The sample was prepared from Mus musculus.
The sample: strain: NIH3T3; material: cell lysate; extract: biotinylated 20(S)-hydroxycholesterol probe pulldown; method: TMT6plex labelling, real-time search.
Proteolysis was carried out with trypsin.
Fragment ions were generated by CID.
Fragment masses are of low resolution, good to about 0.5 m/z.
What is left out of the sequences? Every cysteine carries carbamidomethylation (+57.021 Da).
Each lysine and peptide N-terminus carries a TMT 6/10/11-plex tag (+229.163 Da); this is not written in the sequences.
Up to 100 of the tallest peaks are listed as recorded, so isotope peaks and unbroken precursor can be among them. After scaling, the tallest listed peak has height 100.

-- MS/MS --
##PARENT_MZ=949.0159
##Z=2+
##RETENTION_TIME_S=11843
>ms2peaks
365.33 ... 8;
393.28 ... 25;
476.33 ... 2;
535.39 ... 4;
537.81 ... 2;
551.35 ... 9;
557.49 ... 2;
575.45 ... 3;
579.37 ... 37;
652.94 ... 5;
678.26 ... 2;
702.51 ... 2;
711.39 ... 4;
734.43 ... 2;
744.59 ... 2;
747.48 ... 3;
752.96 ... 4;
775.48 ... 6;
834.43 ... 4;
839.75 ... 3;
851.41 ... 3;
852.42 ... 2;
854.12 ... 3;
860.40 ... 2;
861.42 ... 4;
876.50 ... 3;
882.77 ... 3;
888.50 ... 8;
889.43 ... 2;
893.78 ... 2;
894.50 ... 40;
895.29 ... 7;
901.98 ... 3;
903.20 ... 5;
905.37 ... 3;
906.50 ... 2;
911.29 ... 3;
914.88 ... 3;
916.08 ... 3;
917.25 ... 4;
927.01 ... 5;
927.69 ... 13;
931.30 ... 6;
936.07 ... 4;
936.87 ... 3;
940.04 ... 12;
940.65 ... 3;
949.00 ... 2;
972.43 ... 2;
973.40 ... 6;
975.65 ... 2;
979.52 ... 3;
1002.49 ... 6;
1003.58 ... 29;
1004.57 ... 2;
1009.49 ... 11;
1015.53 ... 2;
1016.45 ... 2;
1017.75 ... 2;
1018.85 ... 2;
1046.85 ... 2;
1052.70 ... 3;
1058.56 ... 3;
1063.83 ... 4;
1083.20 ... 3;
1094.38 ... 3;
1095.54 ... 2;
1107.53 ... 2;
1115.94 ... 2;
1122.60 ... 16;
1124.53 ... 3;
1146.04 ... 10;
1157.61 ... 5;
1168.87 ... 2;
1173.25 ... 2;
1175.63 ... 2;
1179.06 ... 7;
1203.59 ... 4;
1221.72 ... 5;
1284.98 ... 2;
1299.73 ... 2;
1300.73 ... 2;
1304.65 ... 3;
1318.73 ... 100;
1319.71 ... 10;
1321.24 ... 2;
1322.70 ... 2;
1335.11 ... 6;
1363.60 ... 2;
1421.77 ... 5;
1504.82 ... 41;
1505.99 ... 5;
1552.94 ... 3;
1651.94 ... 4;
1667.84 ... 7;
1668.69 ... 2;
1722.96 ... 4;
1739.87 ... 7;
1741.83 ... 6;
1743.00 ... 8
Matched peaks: 365.33: a1 | 393.28: b1 | 476.33: y4 | 551.35: a2 | 575.45: y5 | 579.37: b2 | 747.48: a4 | 752.96: y13 2+ | 775.48: b4 | 876.50: y8-H2O | 888.50: b5 | 889.43: b5 13C | 894.50: y8 | 940.04: precursor-H2O 2+ | 975.65: a6 | 1003.58: b6 | 1004.57: b6 13C | 1009.49: y9 | 1122.60: y10 | 1157.61: b8-H2O | 1175.63: b8 | 1203.59: y11-H2O | 1221.72: y11 | 1304.65: b9-H2O | 1318.73: y12 | 1319.71: y12 13C | 1322.70: b9 | 1421.77: b10 | 1504.82: y13 | 1505.99: y13 13C | 1552.94: b11 | 1651.94: b12 | 1722.96: b13
Leading candidate: YWPVLDATFVMVAR
Estimated confidence: confident, 99%
Mods: only the fixed ones
Formula: C88[13C]4H138N19[15N]O21S
Monoisotopic mass: 1896.0171 Da
Error: +0.1 ppm
Matched intensity: 63%
Backbone bonds with an ion: 12 of 13
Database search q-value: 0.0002
From protein: Acyl-coenzyme A thioesterase 9, mitochondrial (Acot9, Q9R0X4)
Precursor neutral mass: 1896.017 Da
Order taken from the database: A7-T8